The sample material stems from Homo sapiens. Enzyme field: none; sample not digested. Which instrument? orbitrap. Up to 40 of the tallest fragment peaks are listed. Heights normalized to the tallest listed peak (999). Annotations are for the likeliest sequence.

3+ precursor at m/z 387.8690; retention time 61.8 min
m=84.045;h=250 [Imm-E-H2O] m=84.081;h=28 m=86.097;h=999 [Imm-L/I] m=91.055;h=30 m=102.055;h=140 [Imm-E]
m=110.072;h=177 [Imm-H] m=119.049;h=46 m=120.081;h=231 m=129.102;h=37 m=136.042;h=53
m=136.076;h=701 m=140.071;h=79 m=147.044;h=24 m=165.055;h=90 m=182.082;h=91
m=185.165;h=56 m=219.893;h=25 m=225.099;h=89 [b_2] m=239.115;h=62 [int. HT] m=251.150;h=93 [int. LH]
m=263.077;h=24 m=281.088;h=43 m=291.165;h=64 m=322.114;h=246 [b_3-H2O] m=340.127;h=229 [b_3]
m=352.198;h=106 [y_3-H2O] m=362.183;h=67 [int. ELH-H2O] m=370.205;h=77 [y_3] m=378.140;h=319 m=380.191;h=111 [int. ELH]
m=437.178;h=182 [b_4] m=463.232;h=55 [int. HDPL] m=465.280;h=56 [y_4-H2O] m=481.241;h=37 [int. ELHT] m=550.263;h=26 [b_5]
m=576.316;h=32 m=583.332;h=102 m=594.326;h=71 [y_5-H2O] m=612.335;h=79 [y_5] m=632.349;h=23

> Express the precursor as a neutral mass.
Mass (neutral) 1160.585 Da, computed as (m/z − 1.00728) × 3.

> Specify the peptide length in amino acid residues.
It contains 10 residues.

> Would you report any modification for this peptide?
No reportable modification.

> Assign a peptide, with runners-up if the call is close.
SHDPLELHTI (confident)

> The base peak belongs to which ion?
What appears at m/z 86.097 is Imm-L/I, namely the immonium ion of leucine or isoleucine.